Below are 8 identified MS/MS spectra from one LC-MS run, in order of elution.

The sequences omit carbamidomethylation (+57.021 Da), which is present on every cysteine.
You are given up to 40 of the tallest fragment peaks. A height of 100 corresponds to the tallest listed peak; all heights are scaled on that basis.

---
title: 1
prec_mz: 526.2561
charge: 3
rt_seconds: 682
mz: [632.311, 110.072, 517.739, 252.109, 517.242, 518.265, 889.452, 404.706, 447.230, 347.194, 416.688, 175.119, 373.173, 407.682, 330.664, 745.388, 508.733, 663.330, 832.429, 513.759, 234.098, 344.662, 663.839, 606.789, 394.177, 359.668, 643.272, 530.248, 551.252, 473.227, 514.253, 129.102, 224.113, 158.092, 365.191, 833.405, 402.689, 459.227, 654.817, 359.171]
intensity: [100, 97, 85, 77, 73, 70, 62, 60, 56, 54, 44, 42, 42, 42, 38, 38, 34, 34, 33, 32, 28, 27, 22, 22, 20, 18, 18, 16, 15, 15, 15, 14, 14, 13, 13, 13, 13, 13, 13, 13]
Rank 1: GGHLGEHGSLNAGQSR
Confidence: firm, 99%
Other possibilities: none
Interpreted peaks:
imm. H: 110.072
y(1)-NH3: 158.092
y(1): 175.119
a(3): 224.113
b(3)-H2O: 234.098
b(3): 252.109
b(7)^2: 344.662
b(4): 365.191
b(8)^2: 373.173
b(9)-H2O^2: 407.682
b(9)^2: 416.688
y(4): 447.230
b(10)^2: 473.227
y(10)^2: 513.759
y(5): 518.265
b(11)^2: 530.248
b(6): 551.252
y(12)^2: 606.789
y(6): 632.311
y(13)-NH3^2: 654.817
y(13)^2: 663.330
y(7): 745.388
y(8): 832.429
y(9): 889.452

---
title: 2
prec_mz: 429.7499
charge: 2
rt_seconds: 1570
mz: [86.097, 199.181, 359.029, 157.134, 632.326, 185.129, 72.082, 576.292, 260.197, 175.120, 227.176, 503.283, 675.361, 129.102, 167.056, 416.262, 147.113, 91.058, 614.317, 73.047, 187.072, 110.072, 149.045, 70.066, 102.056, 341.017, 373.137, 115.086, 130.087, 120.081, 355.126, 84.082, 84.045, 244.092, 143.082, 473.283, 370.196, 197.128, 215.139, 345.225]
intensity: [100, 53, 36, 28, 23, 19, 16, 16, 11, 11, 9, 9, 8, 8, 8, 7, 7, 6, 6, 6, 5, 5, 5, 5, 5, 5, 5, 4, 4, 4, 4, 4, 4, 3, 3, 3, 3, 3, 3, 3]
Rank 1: LIEGGELK
Confidence: firm, 98%
Other possibilities: none
Interpreted peaks:
imm. E-H2O: 84.045
imm. K-NH3: 84.082
imm. L/I: 86.097
imm. E: 102.056
y(1)-H2O: 129.102
y(1)-NH3: 130.087
y(1): 147.113
internal EG: 187.072
a(2): 199.181
b(2): 227.176
internal EGG: 244.092
y(2): 260.197
internal EGGE: 373.137
y(5): 503.283
y(6)-H2O: 614.317
y(6): 632.326
Looks chimeric with: ALVCAAVR [z=2] - y(1) 175.120, b(2) 185.129, y(3) 345.225, y(4) 416.262, y(5) 576.292, y(6) 675.361

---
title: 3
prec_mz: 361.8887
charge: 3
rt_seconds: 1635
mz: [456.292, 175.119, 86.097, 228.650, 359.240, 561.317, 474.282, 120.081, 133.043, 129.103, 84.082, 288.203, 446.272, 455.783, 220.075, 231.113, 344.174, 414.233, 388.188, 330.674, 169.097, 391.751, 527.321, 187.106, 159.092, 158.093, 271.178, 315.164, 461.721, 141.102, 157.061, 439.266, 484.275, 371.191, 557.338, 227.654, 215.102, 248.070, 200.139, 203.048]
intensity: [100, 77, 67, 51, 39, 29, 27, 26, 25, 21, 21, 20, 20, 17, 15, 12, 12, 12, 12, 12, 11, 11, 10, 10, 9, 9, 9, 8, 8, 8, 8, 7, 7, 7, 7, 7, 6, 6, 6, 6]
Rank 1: AKDVLTPALR
Confidence: firm, 99%
Other possibilities: none
Interpreted peaks:
imm. K-NH3: 84.082
imm. L/I: 86.097
internal PA-CO: 141.102
y(1)-NH3: 158.093
internal PA: 169.097
y(1): 175.119
internal DV-CO: 187.106
b(2): 200.139
internal DV: 215.102
y(4)^2: 228.650
y(2)-NH3: 271.178
y(2): 288.203
b(3): 315.164
y(3): 359.240
b(4): 414.233
y(4)-NH3: 439.266
b(9)-H2O^2: 446.272
y(4): 456.292
b(5): 527.321
y(5): 557.338

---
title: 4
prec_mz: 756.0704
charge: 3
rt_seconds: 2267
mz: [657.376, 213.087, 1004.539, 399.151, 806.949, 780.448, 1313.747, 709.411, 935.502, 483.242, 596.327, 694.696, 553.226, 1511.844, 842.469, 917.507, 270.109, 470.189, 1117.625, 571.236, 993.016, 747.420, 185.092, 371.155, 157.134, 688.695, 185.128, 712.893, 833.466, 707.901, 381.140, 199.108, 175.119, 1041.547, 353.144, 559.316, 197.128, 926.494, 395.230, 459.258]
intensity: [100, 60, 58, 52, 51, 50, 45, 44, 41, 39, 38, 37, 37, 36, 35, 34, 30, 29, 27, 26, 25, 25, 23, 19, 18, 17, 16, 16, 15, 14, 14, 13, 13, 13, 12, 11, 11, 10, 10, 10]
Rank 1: IAPDGEATPTPVISHAILGHNR
Confidence: firm, 99%
Other possibilities: none
Interpreted peaks:
a(2): 157.134
y(1): 175.119
internal PD-CO: 185.092
b(2): 185.128
internal PV: 197.128
internal TP: 199.108
internal PD: 213.087
internal PDG: 270.109
internal PTPV: 395.230
internal PDGE: 399.151
y(8)^2: 459.258
internal PDGEA: 470.189
y(4): 483.242
y(10)^2: 559.316
internal PDGEAT: 571.236
y(5): 596.327
y(12)^2: 657.376
y(20)^3: 694.696
y(13)^2: 707.901
y(6): 709.411
y(14)-H2O^2: 747.420
y(7): 780.448
y(15)^2: 806.949
y(16)-H2O^2: 833.466
y(16)^2: 842.469
y(8): 917.507
y(18)-H2O^2: 926.494
y(18)^2: 935.502
y(19)^2: 993.016
y(9): 1004.539
y(20)^2: 1041.547
y(10): 1117.625
y(12): 1313.747
y(14): 1511.844

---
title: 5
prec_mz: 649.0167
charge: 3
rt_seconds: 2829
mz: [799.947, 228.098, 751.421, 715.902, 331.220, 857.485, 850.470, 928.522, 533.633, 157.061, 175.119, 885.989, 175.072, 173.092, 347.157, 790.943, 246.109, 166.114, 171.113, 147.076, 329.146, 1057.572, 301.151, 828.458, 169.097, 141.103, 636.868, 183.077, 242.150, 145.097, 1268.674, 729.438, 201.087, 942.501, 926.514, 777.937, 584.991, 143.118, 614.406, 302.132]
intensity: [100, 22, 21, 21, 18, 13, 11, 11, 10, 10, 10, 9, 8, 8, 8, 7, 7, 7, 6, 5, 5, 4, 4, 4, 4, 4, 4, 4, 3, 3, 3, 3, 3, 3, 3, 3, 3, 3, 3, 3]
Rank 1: SSATPAGTTVLAETVLDRR
Confidence: firm, 99%
Other possibilities: none
Interpreted peaks:
internal PA-CO: 141.103
internal AT-CO: 145.097
a(2): 147.076
b(2)-H2O: 157.061
y(2)^2: 166.114
internal PA: 169.097
internal AT: 173.092
b(2): 175.072
y(1): 175.119
internal AE-H2O: 183.077
internal AE: 201.087
b(3)-H2O: 228.098
b(3): 246.109
internal AET: 302.132
b(4)-H2O: 329.146
y(2): 331.220
b(4): 347.157
y(11)^2: 636.868
y(13)^2: 715.902
y(14)^2: 751.421
y(15)-H2O^2: 790.943
y(15)^2: 799.947
y(16)^2: 850.470
y(17)^2: 885.989
y(8)-NH3: 942.501

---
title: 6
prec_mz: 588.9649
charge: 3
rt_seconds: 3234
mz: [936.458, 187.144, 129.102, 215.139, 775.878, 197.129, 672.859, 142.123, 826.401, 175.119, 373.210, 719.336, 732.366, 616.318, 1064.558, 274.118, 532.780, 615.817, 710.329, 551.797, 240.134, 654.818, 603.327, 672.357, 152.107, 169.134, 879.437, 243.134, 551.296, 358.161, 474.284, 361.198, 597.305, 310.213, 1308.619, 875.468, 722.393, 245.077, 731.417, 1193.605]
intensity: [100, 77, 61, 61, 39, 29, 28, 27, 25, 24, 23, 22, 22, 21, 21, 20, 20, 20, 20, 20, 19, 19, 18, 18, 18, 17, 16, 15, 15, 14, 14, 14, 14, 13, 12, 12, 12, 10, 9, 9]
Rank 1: LTLEDEKGFEELWR
Confidence: firm, 99%
Other possibilities: none
Interpreted peaks:
y(1): 175.119
a(2): 187.144
b(2)-H2O: 197.129
b(2): 215.139
internal LE: 243.134
internal ED: 245.077
b(3)-H2O: 310.213
internal LED: 358.161
y(2): 361.198
y(3): 474.284
y(8)^2: 532.780
y(9)^2: 597.305
y(4): 603.327
y(10)^2: 654.818
y(11)-H2O^2: 710.329
y(11)^2: 719.336
y(5): 732.366
y(12)^2: 775.878
y(13)^2: 826.401
y(6): 879.437
y(7): 936.458
y(8): 1064.558
y(9): 1193.605
y(10): 1308.619

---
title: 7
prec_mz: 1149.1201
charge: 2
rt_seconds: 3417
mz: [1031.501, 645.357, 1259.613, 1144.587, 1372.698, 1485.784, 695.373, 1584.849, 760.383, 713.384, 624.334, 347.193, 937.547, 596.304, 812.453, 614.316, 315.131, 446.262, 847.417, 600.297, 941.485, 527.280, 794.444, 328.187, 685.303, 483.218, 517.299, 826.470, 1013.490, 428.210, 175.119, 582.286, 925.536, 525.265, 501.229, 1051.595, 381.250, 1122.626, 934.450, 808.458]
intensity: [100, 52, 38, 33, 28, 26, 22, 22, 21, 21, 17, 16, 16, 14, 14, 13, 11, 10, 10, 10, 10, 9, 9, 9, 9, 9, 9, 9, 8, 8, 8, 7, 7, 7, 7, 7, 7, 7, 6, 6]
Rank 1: LVDAGASVVLLDLPSSNGAAVAEK as its M+1 isotope
Confidence: good, 90%
Other possibilities: none
Interpreted peaks:
internal DAGA: 315.131
b(3): 328.187
y(3): 347.193
y(4): 446.262
y(5): 517.299
b(6): 527.280
b(7)-H2O: 596.304
b(7): 614.316
y(7): 645.357
b(8)-H2O: 695.373
b(8): 713.384
b(9)-H2O: 794.444
b(9): 812.453
b(10): 925.536
y(11)-NH3: 1013.490

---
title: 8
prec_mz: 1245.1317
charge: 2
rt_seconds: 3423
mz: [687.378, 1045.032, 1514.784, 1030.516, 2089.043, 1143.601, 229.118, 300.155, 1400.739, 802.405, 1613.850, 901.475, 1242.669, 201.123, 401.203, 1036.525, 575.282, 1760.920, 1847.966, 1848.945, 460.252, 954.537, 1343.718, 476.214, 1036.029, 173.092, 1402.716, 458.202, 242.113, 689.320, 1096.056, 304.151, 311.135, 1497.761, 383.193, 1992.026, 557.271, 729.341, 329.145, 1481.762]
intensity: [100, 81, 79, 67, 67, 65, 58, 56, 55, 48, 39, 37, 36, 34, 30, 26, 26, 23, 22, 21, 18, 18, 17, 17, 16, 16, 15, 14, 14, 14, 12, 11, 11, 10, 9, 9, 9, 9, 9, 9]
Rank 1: DLATPGSSFVNGTVIEVDGGLRPST
Confidence: firm, 99%
Other possibilities: none
Interpreted peaks:
internal AT: 173.092
a(2): 201.123
b(2): 229.118
internal PGS: 242.113
b(3): 300.155
y(3): 304.151
internal PGSS: 329.145
b(4)-H2O: 383.193
b(4): 401.203
y(4): 460.252
internal PGSSF: 476.214
internal PGSSFV: 575.282
y(7): 687.378
b(8): 729.341
y(8): 802.405
y(9): 901.475
y(10): 1030.516
y(21)-H2O^2: 1036.029
y(21)-NH3^2: 1036.525
y(21)^2: 1045.032
y(11): 1143.601
y(12): 1242.669
y(13): 1343.718
y(14): 1400.739
y(15)-NH3: 1497.761
y(15): 1514.784
y(16): 1613.850
y(17): 1760.920
y(18): 1847.966
y(21): 2089.043

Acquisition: The sample originates from Frankia alni ACN14a. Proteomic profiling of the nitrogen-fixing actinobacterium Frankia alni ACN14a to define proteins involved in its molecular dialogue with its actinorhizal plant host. Experimental condition: strain: ACN14a. The digest was prepared with trypsin. MS used: Q Exactive.